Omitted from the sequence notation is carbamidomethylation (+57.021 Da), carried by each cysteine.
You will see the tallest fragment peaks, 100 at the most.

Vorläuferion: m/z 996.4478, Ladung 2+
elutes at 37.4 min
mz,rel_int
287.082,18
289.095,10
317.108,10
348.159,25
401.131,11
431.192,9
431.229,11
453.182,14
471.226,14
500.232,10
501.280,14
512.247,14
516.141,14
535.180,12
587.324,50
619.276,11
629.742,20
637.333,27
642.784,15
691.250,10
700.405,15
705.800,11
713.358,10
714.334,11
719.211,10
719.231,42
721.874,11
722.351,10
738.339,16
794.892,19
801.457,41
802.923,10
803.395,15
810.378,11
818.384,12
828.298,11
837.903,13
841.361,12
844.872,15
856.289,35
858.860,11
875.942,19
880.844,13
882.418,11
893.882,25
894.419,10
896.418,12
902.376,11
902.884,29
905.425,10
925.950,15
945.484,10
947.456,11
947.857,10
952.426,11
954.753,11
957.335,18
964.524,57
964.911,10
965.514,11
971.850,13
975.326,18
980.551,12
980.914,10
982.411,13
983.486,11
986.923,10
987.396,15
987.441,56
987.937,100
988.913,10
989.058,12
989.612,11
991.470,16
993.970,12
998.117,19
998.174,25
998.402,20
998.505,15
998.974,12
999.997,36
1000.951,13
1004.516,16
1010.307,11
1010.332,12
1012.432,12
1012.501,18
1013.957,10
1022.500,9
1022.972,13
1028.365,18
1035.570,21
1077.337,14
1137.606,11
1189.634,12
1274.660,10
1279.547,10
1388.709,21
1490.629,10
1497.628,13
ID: CQDEADHTAYTINLANR
How sure: confident
Alternatives: none
Calculated mass: 1990.8803 Da
Precursor mass error: +0.4 ppm
Backbone bonds with an ion: 10 of 16
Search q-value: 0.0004
Observed mass: 1990.881 Da
Order not shown by the fragments: C1-Q2, E4-A5, N13-R17
Assigned peaks: 289.095 = b2; 516.141 = b4-NH3; 587.324 = y5; 637.333 = y11++; 700.405 = y6; 719.231 = b6; 794.892 = y14++; 801.457 = y7; 828.298 = a7; 856.289 = b7; 957.335 = b8; 964.524 = y8; 987.441 = precursor-H2O++; 987.937 = precursor-NH3++; 1028.365 = b9; 1035.570 = y9; 1388.709 = y12

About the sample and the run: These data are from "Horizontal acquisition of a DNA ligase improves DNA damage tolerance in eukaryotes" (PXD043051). Sample: Adineta vaga. Recorded for this sample: material: whole animal soluble protein extract. Enzyme: trypsin. Spectrometer: timsTOF Pro.